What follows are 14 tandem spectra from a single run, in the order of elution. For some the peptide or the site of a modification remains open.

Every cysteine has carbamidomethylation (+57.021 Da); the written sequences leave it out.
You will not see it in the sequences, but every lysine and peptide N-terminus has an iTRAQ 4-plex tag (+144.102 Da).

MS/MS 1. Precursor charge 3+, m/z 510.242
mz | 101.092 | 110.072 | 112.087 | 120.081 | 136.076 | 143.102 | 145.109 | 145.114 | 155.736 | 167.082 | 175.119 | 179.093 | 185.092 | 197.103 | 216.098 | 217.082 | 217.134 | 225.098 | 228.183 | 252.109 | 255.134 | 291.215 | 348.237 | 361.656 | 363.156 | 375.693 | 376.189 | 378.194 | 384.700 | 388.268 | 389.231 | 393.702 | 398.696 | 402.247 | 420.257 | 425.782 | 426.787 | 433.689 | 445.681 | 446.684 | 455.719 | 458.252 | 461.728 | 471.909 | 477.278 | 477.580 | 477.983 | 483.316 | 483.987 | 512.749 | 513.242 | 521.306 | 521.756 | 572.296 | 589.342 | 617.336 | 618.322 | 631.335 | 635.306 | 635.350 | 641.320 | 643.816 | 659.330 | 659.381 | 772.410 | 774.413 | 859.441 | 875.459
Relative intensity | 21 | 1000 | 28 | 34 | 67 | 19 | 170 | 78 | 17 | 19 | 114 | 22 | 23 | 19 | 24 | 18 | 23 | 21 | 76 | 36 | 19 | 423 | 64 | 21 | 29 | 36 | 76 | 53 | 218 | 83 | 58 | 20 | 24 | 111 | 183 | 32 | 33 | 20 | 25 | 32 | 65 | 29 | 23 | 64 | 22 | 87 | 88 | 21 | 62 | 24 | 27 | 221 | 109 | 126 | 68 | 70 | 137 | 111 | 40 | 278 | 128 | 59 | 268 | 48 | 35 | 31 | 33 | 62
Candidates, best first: unknown

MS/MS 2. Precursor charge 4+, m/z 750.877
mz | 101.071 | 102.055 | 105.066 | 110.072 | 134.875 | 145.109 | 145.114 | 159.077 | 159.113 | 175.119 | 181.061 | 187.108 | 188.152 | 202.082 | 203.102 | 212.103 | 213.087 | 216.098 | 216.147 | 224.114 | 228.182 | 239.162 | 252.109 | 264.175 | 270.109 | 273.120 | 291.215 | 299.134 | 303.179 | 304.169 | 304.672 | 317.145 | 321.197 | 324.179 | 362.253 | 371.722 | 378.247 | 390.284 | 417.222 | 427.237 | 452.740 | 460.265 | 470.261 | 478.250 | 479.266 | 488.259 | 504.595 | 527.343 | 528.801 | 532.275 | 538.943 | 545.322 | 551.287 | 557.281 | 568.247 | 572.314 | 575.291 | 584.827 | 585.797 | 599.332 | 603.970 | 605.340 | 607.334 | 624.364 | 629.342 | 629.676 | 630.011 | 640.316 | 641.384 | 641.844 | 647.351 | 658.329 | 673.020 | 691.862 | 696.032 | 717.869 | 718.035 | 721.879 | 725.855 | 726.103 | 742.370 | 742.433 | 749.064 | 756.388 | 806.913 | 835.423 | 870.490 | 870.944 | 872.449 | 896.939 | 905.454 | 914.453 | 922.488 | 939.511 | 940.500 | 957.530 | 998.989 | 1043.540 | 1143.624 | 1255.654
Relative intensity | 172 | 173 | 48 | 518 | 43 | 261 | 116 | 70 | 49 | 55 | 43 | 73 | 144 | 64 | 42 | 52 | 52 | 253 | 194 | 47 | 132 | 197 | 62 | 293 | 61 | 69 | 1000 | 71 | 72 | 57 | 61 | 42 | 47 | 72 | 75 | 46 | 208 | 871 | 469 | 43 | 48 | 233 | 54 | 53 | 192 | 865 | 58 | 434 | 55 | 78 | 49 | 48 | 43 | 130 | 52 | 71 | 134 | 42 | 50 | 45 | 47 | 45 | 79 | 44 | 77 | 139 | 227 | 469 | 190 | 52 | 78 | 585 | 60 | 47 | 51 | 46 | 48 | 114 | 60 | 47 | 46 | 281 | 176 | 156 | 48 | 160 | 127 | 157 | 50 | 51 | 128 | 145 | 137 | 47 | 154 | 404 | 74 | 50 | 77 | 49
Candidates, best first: none found

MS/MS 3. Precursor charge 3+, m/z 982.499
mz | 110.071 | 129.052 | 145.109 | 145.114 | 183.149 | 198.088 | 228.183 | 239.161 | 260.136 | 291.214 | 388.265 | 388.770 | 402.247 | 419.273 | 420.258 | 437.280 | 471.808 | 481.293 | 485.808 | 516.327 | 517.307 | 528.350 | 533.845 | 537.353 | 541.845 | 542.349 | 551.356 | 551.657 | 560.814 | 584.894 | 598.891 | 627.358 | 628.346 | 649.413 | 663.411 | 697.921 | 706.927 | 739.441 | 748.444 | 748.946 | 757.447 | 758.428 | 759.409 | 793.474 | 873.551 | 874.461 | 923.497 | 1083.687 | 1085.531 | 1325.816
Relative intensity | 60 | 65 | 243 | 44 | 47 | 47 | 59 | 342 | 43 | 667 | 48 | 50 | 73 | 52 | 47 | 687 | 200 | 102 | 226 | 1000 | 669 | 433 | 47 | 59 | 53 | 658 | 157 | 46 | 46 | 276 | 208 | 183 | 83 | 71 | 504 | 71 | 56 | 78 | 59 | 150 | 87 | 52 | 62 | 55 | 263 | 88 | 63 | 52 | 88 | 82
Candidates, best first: no peptide assigned

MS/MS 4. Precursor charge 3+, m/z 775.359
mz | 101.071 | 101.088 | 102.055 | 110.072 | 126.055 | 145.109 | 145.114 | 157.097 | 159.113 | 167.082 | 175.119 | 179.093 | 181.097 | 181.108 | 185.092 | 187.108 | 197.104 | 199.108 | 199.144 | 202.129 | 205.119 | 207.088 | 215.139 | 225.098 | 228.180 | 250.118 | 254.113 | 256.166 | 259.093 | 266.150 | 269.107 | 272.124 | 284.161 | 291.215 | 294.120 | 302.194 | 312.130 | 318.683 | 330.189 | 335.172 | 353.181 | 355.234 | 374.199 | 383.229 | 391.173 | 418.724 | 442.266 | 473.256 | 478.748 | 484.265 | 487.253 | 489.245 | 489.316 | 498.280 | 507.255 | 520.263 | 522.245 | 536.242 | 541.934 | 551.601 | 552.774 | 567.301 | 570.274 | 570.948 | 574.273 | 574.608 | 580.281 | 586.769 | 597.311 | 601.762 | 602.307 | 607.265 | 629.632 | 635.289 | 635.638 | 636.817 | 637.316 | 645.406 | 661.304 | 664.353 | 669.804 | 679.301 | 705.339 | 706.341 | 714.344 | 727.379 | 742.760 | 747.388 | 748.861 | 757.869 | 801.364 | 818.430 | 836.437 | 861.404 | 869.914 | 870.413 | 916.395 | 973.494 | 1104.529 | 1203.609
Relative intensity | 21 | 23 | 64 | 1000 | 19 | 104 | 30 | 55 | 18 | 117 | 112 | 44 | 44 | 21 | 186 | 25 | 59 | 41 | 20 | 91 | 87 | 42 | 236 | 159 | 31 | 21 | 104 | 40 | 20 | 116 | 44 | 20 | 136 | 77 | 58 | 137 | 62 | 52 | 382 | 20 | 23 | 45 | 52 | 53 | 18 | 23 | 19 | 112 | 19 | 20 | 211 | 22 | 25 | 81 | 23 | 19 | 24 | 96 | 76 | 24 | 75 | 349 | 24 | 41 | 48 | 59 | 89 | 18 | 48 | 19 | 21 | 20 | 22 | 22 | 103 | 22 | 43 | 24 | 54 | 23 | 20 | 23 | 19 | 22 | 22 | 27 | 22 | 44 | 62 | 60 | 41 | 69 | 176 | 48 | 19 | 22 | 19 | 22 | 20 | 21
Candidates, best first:
- GQPAS[Phospho]PTAHMVSHSHSPSVVS, probable, 95%
Marked peaks: 110.072 (H immonium), 330.189 (b2), 567.301 (b5-H3PO4), 487.253 (b9-H3PO4²⁺), 185.092 (internal-SP), 836.437 (b8-H3PO4), 225.098 (internal-SH), 302.194 (a2), 284.161 (internal-PSV), 167.082 (internal-SP-H2O), 266.150 (internal-PSV-H2O), 145.109 (tag ion), 254.113 (internal-SPS-H2O), 536.242 (b9²⁺), 202.129 (b1), 205.119 (y2), 498.280 (b4), 552.774 (b10-H3PO4²⁺), 312.130 (internal-SHS), 757.869 (b14-H3PO4²⁺), 197.104 (internal-SH-CO), 294.120 (internal-SHS-H2O), 157.097 (internal-SP-CO), 383.229 (internal-PSVV), 181.097 (internal-PT-H2O), 269.107 (internal-HM), 637.316 (internal-PTAHMV), 207.088 (internal-SH-H2O), 199.108 (internal-PT), 187.108 (y2-H2O), 664.353 (b6-H3PO4), 870.413 (b16-H3PO4²⁺ M+1), 973.494 (b9-H3PO4), 602.307 (b11-H3PO4²⁺), 1203.609 (b11-H3PO4), 101.071 (Q immonium), 199.144 (internal-VV), 272.124 (internal-SPS), 869.914 (b16-H3PO4²⁺), 601.762 (b10²⁺)

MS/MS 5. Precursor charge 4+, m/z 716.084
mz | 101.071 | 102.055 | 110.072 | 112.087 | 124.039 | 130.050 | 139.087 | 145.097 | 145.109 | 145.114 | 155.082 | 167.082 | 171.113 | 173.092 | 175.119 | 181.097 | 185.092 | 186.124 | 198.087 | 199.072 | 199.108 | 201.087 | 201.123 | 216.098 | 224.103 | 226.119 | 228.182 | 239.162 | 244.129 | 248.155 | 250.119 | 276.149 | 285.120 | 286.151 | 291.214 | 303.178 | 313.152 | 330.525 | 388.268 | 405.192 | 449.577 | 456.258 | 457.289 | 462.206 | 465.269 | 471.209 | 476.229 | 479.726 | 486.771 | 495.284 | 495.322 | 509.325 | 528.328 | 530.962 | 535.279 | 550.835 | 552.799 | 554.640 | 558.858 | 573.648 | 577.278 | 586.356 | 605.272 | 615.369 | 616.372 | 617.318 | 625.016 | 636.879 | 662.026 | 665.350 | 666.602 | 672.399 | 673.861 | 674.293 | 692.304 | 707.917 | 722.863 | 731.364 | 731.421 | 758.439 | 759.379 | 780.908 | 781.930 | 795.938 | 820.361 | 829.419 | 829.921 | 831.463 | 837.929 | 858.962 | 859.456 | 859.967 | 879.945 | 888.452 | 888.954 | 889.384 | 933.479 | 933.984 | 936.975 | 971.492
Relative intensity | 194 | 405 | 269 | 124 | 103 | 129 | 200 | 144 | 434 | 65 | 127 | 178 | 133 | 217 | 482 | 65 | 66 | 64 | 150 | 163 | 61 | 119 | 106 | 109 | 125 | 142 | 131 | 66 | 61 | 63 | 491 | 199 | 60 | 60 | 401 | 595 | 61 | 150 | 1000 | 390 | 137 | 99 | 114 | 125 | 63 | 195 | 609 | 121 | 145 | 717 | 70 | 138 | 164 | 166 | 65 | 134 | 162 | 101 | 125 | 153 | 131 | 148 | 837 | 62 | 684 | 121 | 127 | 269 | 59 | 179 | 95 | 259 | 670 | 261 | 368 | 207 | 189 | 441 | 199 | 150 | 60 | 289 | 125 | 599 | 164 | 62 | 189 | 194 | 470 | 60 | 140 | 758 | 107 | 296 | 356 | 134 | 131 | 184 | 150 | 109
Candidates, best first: no reliable match

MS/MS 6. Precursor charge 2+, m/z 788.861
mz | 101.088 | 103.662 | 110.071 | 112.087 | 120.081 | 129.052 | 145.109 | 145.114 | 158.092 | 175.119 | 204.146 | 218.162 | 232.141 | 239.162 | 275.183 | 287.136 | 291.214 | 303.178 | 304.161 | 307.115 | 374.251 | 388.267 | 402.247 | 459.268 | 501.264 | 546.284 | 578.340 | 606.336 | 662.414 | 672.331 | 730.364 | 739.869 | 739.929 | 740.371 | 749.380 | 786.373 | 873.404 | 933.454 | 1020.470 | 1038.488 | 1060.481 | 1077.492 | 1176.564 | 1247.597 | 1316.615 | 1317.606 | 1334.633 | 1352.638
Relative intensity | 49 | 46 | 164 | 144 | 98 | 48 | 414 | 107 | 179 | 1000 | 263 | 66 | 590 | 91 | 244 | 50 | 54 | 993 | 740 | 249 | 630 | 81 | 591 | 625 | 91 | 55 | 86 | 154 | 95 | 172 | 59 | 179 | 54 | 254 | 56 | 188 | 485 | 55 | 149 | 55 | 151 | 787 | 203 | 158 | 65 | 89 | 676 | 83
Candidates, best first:
- SAFT[Phospho]DTAEQNIR, unlikely, 25%
- SAFTDT[Phospho]AEQNIR, unlikely, 20%
These differ only in where the modification sits.
Marked peaks, taking the likeliest candidate: 175.119 (y1), 303.178 (b2), 1077.492 (b9-H3PO4), 402.247 (y3), 232.141 (b1), 145.109 (tag ion), 204.146 (a1), 740.371 (prec-H3PO4²⁺ M+1), 275.183 (a2), 1176.564 (y10-H3PO4), 158.092 (y1-NH3), 739.869 (prec-H3PO4²⁺), 1247.597 (y11-H3PO4), 112.087 (R-NH3 immonium), 120.081 (F immonium)

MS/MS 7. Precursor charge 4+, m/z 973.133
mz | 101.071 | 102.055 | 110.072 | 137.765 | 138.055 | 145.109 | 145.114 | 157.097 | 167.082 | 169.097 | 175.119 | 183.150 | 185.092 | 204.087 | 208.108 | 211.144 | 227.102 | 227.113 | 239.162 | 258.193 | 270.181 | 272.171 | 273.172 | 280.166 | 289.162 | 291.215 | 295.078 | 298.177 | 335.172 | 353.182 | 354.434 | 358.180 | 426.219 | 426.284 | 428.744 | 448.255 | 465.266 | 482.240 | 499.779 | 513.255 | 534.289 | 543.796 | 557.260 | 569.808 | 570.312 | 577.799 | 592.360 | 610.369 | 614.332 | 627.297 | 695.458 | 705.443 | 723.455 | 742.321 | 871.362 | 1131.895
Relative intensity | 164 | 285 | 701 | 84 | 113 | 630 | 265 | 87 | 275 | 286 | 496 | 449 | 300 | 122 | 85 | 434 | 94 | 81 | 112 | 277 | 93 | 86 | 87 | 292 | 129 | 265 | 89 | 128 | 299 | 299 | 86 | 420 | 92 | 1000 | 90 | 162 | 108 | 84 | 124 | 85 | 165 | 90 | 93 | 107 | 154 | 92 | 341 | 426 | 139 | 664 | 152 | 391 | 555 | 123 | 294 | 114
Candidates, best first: none found

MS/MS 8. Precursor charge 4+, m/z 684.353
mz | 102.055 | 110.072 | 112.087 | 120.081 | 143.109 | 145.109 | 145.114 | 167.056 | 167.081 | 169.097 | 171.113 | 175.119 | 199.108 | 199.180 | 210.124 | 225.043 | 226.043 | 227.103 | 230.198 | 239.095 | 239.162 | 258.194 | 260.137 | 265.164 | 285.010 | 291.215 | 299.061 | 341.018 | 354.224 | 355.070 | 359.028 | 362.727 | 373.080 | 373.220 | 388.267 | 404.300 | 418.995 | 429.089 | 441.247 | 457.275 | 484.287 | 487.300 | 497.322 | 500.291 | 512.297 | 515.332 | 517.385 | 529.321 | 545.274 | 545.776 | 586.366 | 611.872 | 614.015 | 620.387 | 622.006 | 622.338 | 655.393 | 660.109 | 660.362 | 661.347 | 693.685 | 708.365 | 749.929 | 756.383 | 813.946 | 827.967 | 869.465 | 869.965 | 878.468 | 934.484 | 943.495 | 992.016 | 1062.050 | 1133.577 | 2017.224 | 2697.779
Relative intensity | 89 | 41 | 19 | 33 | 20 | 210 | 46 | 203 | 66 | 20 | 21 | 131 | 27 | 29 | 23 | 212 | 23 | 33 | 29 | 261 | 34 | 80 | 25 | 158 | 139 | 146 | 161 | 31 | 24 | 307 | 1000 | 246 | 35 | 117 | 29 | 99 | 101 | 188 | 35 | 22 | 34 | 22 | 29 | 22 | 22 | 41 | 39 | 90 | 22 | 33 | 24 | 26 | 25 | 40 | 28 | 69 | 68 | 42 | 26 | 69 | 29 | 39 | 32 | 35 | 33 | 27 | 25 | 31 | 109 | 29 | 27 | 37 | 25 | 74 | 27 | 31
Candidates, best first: none found

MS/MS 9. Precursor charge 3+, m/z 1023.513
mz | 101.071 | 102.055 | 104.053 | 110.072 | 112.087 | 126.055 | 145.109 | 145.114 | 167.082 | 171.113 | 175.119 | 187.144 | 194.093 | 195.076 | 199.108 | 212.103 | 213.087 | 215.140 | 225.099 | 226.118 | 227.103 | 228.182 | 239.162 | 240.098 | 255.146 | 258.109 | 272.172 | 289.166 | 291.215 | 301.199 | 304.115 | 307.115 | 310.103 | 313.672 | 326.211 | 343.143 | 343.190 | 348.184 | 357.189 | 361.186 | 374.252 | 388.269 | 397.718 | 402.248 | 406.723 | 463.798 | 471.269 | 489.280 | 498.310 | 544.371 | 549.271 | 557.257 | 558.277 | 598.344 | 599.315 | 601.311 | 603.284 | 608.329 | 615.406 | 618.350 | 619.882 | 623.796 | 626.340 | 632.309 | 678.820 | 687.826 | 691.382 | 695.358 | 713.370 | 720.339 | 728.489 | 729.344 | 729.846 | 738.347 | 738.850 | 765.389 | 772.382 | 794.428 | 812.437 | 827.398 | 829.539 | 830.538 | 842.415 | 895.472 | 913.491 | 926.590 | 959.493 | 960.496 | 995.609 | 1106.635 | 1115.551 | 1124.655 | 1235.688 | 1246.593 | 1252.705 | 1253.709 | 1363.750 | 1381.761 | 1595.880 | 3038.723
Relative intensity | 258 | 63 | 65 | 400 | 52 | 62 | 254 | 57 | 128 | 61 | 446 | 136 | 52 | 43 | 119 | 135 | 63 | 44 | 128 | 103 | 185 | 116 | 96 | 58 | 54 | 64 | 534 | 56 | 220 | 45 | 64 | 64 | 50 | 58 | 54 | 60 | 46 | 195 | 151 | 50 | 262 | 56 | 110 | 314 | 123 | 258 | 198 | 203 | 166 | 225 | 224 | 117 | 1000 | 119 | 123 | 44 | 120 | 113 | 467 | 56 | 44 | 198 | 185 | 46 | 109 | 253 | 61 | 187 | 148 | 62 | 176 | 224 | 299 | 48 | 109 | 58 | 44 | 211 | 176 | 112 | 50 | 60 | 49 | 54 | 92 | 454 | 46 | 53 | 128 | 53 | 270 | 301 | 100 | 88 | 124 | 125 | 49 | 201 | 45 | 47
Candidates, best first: unidentified

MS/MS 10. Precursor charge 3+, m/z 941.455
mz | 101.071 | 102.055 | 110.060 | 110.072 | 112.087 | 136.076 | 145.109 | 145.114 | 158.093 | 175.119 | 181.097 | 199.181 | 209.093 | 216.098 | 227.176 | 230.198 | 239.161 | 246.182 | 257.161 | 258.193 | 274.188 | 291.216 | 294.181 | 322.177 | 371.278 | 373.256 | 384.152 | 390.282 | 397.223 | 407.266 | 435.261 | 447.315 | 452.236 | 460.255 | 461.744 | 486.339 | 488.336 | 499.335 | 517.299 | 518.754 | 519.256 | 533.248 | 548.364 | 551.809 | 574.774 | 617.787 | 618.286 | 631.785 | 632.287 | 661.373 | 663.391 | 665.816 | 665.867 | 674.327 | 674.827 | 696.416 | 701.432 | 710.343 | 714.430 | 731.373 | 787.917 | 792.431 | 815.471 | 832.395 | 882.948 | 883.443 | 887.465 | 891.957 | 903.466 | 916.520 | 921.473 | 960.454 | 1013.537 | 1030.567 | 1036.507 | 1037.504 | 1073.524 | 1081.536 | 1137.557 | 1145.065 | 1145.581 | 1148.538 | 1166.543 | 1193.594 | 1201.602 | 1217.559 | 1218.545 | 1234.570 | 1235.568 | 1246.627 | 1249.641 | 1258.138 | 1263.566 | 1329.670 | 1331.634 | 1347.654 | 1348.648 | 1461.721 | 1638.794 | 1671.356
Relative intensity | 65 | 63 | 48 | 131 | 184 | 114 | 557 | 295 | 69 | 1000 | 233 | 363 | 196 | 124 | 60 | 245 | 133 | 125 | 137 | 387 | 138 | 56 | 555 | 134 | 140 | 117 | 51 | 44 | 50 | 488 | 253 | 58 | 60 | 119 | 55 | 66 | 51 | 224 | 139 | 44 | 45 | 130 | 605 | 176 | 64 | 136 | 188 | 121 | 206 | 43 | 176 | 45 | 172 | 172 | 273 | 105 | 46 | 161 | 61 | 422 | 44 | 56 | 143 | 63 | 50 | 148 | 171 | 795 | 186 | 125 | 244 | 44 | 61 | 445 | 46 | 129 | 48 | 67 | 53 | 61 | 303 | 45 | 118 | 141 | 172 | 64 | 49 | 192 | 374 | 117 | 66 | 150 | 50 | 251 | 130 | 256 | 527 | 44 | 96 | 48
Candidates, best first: no confident match

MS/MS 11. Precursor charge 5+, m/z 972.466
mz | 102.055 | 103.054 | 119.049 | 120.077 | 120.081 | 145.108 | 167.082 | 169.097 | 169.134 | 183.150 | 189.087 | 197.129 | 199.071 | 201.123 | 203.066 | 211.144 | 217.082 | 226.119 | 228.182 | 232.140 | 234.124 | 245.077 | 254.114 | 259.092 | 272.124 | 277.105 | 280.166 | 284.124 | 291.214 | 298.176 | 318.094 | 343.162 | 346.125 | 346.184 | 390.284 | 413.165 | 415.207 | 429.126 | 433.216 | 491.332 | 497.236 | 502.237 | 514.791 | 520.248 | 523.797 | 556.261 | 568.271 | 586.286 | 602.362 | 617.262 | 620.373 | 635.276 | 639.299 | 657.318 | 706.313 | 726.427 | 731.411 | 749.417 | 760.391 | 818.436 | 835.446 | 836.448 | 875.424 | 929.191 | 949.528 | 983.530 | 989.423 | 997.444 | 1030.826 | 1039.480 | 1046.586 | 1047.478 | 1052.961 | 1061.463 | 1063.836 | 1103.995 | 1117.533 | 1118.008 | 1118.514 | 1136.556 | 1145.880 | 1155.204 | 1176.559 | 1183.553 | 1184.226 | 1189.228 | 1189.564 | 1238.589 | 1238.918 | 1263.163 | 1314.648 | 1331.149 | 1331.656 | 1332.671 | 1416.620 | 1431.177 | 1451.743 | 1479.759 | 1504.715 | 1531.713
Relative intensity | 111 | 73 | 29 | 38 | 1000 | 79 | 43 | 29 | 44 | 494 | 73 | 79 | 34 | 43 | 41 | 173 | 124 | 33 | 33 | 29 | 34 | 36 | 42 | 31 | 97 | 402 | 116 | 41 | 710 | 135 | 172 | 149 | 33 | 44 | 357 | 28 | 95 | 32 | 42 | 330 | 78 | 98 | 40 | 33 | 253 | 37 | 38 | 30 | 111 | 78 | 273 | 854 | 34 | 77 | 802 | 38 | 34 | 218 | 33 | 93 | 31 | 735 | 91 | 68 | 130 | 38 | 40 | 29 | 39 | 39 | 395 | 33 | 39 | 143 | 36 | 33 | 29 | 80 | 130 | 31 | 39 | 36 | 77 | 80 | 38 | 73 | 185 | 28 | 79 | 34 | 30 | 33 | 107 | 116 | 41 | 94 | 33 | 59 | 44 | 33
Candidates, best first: no confident match

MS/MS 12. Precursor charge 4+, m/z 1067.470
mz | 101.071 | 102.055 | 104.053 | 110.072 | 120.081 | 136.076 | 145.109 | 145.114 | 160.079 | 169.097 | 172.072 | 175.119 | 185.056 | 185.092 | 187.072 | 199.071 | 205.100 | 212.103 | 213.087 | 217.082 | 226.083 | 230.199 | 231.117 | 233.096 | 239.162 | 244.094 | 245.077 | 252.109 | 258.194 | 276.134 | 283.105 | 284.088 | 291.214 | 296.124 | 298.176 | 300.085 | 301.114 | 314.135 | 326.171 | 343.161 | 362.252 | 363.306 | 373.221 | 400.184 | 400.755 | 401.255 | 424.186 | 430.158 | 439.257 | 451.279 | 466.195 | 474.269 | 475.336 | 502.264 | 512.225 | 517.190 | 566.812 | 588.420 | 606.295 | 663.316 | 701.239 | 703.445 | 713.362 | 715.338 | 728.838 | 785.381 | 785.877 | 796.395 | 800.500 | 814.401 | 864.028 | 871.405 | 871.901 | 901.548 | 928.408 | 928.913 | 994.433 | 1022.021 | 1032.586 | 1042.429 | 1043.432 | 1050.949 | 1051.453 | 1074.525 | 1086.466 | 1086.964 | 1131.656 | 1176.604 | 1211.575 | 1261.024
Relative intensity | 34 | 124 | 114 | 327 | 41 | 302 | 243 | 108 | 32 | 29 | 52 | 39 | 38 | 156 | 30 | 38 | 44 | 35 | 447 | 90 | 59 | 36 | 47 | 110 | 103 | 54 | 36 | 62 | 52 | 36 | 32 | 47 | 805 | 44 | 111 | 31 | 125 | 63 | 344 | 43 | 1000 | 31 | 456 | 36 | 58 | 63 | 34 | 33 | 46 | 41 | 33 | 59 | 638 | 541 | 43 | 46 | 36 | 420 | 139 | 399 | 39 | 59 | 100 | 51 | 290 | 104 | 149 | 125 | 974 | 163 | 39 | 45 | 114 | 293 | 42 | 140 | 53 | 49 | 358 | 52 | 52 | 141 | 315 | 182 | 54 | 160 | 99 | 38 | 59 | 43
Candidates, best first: unknown

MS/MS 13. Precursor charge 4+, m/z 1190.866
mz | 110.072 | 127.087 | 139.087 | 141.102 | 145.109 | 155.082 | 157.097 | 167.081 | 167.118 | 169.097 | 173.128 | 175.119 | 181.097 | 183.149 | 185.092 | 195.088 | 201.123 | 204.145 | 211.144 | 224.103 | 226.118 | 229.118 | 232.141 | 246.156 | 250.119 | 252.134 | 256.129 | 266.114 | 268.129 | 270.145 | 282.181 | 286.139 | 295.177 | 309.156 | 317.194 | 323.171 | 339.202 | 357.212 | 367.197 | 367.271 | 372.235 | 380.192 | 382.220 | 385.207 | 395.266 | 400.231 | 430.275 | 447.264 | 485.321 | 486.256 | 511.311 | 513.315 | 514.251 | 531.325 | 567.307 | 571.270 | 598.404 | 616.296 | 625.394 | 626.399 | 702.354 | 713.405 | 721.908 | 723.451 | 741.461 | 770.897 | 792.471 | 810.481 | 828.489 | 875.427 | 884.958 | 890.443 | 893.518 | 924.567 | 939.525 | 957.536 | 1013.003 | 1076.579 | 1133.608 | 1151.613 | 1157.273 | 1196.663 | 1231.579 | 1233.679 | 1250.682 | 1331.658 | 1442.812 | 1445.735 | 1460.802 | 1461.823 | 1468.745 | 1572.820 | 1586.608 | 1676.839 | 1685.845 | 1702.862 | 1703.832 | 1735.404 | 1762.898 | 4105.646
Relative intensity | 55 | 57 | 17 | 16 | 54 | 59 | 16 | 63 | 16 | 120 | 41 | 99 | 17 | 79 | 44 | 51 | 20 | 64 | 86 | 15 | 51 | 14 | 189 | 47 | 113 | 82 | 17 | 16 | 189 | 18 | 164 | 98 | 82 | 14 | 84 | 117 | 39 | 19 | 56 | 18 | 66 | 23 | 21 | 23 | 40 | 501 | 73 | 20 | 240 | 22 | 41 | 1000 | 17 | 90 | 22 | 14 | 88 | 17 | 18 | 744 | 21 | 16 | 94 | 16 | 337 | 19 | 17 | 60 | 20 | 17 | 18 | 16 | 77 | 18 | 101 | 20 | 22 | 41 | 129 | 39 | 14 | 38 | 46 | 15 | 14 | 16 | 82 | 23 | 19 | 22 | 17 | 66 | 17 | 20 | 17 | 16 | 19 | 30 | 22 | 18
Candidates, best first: no confident match

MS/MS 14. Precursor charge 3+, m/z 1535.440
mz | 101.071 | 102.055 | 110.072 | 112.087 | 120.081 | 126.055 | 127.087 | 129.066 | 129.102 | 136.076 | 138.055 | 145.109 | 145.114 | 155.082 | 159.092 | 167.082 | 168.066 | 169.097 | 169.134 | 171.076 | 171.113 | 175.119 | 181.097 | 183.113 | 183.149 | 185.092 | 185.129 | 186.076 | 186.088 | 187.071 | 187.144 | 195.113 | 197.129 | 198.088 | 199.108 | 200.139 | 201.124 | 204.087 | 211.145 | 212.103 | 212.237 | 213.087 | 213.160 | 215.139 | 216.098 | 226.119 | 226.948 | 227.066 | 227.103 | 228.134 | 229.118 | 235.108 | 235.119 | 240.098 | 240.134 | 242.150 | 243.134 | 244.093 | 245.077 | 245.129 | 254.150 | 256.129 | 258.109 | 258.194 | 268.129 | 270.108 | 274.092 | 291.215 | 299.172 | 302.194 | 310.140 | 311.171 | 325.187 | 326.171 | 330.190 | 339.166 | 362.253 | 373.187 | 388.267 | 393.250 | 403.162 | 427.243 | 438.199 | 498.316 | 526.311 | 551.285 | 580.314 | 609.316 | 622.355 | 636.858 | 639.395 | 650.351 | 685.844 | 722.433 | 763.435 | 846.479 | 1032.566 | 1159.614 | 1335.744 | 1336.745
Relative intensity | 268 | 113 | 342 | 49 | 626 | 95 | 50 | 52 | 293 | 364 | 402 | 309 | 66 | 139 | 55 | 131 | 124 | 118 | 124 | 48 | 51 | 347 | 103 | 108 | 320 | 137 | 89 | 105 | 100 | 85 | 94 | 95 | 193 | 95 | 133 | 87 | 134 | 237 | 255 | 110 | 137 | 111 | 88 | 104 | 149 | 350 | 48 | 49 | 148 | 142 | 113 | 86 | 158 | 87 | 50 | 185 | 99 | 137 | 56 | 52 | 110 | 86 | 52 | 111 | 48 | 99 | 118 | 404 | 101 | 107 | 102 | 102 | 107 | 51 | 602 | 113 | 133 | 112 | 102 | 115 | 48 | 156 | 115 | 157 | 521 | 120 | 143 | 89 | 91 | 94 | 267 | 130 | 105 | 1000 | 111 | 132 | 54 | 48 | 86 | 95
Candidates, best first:
- GQPVLT[Phospho]PPDQLVIANIDQSDFEGFSYVNPQFVHPILQSAV, possible, 60%
Marked peaks: 722.433 (b6-H3PO4), 120.081 (F immonium), 330.190 (b2), 526.311 (b4), 136.076 (Y immonium), 110.072 (H immonium), 145.109 (tag ion), 101.071 (Q immonium), 639.395 (b5), 498.316 (a4), 427.243 (b3), 846.479 (y8-H2O), 650.351 (internal-PPDQLV), 551.285 (internal-PPDQL), 438.199 (internal-PPDQ), 102.055 (E immonium), 373.187 (internal-PQF), 325.187 (internal-QPV), 302.194 (a2), 311.171 (internal-VNP), 310.140 (internal-PPD), 299.172 (internal-IAN), 1336.745 (y12 M+1), 609.316 (internal-PQFVH), 1335.744 (y12), 171.113 (y2-H2O), 1159.614 (b10-H3PO4)

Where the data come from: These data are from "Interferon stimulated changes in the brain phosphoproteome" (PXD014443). The analysed material came from Mus musculus. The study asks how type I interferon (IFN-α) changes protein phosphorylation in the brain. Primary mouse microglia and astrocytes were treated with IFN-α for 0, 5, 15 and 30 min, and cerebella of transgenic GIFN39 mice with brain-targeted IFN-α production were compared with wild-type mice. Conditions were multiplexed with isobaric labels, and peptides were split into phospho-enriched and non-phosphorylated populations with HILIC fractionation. The sample: material: primary astrocytes; extract: singly phosphorylated peptides; fraction: 2. Proteins were proteolysed with trypsin. Acquisition instrument: Q Exactive.